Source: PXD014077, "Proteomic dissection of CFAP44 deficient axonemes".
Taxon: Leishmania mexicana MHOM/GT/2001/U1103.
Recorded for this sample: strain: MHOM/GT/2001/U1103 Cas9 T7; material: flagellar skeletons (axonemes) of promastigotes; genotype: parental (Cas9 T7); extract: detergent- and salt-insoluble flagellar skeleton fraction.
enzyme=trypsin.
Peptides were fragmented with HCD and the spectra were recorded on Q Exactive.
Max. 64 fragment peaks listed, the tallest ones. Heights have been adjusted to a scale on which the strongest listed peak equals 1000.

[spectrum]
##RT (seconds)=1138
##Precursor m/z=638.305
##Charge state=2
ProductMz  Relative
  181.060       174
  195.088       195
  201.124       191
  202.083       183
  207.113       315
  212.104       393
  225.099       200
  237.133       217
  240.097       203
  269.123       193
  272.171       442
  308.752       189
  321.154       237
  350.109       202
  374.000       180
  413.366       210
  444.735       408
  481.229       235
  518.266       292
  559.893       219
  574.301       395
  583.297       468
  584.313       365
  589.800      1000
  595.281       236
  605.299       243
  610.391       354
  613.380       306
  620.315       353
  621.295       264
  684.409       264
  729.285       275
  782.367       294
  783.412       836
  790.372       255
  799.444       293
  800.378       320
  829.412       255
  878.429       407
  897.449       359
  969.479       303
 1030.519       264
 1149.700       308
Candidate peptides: {"GSYANSLSSHPR": "probable"}
Modified residues: none
Formula: C53H82N18O19
Explained intensity: 16%
Protein: Uncharacterized protein (LMXM_32_2440, E9B483)
Protein positions: 378-389
Order not shown by the fragments: G1-A4, S6-L7, S8-H10, P11-R12
Fragment matches:
- 272.17: y2
- 583.30: y5
- 783.41: y7
- 897.45: y8